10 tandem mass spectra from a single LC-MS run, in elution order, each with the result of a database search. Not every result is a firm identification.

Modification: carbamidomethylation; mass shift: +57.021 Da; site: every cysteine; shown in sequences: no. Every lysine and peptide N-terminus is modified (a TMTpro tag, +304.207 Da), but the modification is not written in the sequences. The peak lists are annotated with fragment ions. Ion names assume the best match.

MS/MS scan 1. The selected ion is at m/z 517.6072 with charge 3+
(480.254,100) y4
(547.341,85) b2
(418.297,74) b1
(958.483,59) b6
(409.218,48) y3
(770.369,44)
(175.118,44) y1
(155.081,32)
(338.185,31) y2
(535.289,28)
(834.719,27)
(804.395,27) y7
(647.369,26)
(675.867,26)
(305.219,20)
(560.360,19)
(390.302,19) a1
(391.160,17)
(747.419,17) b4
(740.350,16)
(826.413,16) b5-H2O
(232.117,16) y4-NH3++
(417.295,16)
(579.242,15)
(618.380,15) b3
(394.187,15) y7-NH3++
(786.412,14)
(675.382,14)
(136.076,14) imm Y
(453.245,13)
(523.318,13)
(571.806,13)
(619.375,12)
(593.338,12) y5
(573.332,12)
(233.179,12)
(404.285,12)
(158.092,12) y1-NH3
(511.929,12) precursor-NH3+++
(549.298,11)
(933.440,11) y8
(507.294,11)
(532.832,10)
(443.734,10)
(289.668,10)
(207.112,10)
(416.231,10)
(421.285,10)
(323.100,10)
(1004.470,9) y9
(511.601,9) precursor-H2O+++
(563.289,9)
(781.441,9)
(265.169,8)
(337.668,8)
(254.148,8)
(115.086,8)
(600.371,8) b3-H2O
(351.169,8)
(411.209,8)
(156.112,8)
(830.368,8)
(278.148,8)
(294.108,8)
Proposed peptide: LEAEN(-nh3)NLAAYR
Estimated confidence: 0.35
Could also be: LEAENN(-nh3)LAAYR - 0.35

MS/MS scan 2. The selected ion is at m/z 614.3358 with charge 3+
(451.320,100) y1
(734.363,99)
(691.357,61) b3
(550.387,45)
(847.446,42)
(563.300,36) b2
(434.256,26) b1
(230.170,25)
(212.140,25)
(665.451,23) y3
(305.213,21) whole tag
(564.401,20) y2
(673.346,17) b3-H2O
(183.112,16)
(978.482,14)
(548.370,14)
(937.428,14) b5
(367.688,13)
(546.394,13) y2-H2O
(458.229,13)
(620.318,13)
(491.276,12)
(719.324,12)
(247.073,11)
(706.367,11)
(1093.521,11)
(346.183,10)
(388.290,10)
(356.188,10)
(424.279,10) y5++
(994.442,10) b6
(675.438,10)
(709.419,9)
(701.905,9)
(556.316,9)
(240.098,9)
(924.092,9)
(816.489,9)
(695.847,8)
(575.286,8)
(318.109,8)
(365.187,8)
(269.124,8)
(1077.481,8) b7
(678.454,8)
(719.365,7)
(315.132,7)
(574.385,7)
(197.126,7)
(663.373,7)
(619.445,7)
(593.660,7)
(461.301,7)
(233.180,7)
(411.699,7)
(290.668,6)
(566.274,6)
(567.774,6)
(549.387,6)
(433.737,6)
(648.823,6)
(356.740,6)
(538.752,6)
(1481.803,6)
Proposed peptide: EEQMDGT(-h2o)VTLK
Estimated confidence: 0.85

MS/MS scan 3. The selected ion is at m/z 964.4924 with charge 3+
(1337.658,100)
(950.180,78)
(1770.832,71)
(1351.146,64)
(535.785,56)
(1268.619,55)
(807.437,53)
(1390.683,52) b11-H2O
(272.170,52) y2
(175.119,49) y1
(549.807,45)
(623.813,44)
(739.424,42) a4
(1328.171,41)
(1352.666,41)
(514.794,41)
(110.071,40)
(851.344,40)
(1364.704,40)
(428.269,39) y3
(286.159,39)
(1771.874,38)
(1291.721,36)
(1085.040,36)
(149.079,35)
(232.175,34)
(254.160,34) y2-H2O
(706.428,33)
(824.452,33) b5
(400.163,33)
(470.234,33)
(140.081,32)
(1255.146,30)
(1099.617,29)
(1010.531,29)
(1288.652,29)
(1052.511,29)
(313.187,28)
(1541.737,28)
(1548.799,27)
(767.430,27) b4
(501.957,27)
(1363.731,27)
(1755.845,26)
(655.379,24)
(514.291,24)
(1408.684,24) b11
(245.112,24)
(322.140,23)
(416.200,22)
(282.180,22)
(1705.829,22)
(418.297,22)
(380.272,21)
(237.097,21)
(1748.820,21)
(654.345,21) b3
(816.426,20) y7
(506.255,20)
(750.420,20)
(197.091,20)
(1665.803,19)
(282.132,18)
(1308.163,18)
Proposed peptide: YEGIGPVDESGMPIAPRSSVDRPR at M+2
Estimated confidence: 0.85

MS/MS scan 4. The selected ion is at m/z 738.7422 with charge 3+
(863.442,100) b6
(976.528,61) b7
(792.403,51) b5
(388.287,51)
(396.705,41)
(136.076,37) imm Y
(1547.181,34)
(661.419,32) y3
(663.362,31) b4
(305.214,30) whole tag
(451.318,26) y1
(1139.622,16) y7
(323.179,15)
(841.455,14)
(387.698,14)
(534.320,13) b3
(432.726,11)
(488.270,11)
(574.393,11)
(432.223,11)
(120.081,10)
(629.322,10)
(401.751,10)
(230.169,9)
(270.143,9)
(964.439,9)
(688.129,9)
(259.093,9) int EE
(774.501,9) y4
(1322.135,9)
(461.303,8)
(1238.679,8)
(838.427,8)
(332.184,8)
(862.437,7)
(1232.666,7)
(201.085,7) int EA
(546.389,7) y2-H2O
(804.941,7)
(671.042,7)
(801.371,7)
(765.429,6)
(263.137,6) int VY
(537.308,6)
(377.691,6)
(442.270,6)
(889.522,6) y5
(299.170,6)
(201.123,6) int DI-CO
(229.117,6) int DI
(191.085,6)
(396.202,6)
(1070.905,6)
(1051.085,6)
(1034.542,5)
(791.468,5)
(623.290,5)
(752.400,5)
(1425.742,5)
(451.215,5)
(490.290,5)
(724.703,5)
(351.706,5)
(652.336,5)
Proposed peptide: AGTEEAIVYSDID(-h2o)LK
Estimated confidence: 0.80

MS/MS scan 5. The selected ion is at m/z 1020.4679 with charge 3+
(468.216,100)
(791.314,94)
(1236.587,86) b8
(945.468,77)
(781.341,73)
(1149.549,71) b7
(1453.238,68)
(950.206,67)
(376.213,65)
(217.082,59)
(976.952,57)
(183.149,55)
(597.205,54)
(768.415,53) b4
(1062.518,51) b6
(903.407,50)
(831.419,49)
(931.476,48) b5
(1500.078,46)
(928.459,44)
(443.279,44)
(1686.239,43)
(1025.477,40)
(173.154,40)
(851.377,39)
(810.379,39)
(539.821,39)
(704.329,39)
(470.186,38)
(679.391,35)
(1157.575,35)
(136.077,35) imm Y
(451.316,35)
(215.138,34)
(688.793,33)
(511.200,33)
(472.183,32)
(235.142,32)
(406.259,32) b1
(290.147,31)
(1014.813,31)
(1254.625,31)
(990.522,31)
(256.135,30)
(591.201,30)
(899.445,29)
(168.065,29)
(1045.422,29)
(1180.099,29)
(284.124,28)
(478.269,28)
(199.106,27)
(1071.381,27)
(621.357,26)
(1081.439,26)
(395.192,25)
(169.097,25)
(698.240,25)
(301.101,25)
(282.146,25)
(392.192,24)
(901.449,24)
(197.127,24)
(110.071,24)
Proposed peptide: TQSFYMSSPGPSEYCPSERTISEI at M+2
Estimated confidence: 0.80

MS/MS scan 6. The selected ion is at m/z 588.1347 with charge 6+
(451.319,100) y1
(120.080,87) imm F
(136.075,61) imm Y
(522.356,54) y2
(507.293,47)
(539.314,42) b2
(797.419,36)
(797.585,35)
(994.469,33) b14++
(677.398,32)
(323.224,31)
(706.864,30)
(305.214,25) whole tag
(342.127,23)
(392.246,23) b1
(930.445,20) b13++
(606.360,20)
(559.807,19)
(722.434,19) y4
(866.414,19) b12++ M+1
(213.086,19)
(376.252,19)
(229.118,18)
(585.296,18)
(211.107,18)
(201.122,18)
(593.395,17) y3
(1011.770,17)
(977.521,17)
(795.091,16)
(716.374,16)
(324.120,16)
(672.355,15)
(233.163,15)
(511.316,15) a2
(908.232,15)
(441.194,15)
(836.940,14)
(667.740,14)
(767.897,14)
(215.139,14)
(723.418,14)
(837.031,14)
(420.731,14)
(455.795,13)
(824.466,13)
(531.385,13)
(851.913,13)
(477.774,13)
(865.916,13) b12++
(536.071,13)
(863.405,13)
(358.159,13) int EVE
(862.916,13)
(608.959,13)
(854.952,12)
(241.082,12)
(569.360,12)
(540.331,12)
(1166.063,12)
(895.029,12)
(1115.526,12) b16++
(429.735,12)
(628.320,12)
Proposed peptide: SFPSYYTSHVQEEQIEVEETIEAAK at M+1
Estimated confidence: 0.90

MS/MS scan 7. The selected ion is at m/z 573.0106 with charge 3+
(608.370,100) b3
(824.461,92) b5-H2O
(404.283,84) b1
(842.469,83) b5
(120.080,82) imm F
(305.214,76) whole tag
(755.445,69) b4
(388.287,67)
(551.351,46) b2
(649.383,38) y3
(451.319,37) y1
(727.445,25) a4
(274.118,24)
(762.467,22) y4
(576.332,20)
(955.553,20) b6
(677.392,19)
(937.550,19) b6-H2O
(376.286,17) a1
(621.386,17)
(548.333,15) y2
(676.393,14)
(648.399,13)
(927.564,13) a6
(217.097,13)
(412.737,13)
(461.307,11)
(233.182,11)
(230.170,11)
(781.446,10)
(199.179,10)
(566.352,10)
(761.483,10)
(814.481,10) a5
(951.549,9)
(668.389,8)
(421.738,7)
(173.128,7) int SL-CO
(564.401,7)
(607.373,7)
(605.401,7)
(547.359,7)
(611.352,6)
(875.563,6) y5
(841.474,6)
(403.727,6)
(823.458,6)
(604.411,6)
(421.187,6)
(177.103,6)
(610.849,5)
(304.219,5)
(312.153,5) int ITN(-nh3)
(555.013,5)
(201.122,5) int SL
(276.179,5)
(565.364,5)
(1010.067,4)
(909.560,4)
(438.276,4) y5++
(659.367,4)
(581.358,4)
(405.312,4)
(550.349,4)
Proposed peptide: VFGFSLITN(-nh3)K
Estimated confidence: 0.70

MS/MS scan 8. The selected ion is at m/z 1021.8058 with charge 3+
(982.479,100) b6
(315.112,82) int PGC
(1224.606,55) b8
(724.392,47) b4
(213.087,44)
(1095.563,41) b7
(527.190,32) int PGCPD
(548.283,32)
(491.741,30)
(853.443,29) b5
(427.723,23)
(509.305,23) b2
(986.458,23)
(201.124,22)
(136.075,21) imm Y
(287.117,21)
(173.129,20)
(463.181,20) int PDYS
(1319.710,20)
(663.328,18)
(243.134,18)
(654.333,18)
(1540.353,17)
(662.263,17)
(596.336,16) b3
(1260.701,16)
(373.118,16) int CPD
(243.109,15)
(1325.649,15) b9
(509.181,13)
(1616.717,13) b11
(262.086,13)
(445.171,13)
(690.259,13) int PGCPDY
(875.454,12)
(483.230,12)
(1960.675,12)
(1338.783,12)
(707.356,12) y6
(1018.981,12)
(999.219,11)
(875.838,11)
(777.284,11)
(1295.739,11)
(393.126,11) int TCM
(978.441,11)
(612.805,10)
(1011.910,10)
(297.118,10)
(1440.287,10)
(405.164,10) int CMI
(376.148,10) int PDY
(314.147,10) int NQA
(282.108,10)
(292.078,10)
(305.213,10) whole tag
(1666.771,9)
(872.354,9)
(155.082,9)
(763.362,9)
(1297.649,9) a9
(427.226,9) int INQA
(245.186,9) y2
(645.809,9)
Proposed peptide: GFSQEELETCMINQAPGCPDYSIL
Estimated confidence: 0.90

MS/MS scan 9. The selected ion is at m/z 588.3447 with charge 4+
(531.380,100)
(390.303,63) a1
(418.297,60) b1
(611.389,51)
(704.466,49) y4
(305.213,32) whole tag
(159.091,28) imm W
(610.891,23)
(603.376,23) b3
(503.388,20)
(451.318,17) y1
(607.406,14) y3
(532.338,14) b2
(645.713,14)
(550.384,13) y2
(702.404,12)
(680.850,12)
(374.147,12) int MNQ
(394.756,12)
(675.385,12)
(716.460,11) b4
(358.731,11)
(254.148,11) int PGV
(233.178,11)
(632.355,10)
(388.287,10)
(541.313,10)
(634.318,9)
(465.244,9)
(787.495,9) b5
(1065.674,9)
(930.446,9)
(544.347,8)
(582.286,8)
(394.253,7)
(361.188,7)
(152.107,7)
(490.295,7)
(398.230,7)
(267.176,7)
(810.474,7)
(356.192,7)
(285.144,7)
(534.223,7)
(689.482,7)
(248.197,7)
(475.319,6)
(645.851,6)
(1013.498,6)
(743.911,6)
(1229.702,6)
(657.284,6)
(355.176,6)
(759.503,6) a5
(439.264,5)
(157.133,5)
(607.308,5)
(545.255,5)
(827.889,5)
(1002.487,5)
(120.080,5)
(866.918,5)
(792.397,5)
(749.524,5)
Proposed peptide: LNALAISVMNQWPGVK at M+1
Estimated confidence: 0.99

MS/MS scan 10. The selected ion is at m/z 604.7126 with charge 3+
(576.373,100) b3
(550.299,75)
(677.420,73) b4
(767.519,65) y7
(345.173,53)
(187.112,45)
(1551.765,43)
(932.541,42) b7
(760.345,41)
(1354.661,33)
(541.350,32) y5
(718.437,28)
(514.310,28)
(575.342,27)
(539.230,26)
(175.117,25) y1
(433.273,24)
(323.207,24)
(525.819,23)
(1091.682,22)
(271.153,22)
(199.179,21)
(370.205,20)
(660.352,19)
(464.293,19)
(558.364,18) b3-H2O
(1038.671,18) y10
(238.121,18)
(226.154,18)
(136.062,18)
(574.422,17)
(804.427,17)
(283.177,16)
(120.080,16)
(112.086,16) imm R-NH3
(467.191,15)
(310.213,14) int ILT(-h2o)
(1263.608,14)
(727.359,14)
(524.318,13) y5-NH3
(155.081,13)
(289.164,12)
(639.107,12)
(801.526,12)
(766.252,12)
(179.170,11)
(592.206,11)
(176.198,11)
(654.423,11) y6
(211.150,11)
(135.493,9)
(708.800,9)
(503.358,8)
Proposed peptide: ASITPGTILIILT(-h2o)GR
Estimated confidence: 0.85

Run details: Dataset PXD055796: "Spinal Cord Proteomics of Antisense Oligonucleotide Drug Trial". Sample origin: Homo sapiens. Recorded for this sample: run type: fraction series; material: spinal cord tissue; extract: high-pH reversed-phase peptide fraction; fraction: 58. Proteins were cut into peptides with trypsin. Measured on Orbitrap Astral (HCD).